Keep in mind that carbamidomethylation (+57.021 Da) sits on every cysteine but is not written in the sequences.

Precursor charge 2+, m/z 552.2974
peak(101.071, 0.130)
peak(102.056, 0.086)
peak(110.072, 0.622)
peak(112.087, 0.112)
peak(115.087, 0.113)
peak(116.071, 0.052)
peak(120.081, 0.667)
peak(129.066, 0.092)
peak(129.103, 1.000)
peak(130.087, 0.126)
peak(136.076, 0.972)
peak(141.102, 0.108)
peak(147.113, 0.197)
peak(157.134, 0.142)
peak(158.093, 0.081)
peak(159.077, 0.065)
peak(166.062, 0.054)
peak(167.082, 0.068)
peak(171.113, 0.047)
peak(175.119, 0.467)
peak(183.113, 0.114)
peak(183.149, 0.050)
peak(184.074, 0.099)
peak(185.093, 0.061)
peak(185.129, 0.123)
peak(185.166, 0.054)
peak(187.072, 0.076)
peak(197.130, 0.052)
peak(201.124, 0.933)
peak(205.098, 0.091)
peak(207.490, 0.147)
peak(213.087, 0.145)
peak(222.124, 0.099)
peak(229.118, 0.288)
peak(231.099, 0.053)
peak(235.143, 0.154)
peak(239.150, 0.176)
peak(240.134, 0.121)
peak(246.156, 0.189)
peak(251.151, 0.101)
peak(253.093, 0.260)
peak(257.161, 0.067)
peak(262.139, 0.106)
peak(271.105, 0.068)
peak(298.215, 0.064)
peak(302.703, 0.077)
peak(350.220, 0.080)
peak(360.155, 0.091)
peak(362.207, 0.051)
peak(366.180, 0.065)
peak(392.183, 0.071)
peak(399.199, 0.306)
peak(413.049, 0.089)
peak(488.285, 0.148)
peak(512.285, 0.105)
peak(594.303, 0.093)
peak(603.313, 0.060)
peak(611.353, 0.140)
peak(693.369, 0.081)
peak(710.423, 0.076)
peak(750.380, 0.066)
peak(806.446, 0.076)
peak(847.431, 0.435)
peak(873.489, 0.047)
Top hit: KQPFDLEAR
ID confidence: high, 99%
Chemical formula: C49H78N14O15
Theoretical neutral mass: 1102.5771 Da
Precursor mass error: +2.8 ppm
Backbone bonds with an ion: 6 of 8
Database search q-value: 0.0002
Protein match: Heat shock protein hsp88 (hsp88, O74225)
Location: 437-445
Annotated peaks: Imm-Q = 101.071, Imm-E = 102.056, Imm-R-NH3 = 112.087, Imm-F = 120.081, y1-NH3 = 158.093, y1 = 175.119, b2-H2O = 239.150, b2-NH3 = 240.134, y2 = 246.156, b2 = 257.161, internal-PFD = 360.155, y4 = 488.285, y5 = 603.313, y6 = 750.380, y7 = 847.431

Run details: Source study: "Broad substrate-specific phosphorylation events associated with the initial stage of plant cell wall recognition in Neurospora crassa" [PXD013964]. This sample is of Neurospora crassa origin. Conditions of this sample: strain: FGSC 2489; genotype: wild type; medium: Vogel's salts, pre-grown on 2% sucrose; treatment: glucomannodextrins; dose: 2 mM; time: 2 minute; extract: IMAC phosphopeptide enrichment. The peptides come from proteins digested with trypsin. What were the spectra measured on? Q Exactive.